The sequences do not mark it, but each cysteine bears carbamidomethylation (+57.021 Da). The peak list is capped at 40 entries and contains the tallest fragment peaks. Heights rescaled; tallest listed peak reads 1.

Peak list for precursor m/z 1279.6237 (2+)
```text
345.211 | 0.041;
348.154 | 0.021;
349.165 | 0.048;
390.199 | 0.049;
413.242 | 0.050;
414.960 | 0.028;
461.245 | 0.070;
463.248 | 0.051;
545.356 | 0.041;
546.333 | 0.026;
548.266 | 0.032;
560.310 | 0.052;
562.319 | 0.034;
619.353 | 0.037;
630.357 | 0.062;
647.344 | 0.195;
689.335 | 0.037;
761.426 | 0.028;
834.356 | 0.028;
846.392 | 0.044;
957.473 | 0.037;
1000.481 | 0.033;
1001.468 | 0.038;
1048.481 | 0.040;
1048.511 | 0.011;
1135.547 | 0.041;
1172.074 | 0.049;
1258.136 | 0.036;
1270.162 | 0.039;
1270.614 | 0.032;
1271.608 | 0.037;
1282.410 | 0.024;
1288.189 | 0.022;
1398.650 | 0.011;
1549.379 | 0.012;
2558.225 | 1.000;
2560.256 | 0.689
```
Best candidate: AFEIVSPEFDYVLDCIDSITPK (prob. 90%)
Chemical formula: C117H176N24O38S
Calculated mass: 2557.2298 Da
Precursor mass error: +1.2 ppm
Explained intensity: 16%
Backbone bonds with an ion: 7 of 21
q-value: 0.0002
Neutral mass: 2557.233 Da
Order taken from the database: A1-E3, P7-D10, Y11-L13, D14-I19, T20-K22
Marked peaks: 345.211 y3, 1048.511 y9, 348.154 b3, 461.245 b4, 560.310 b5, 647.344 b6, 1135.547 b10, 619.353 a6, 1270.614 precursor-H2O^2+

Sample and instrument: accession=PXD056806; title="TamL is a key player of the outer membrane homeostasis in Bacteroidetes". Sample species: Flavobacterium johnsoniae. The sample: medium: CYE medium. The sample was digested using trypsin. Source instrument: timsTOF Pro.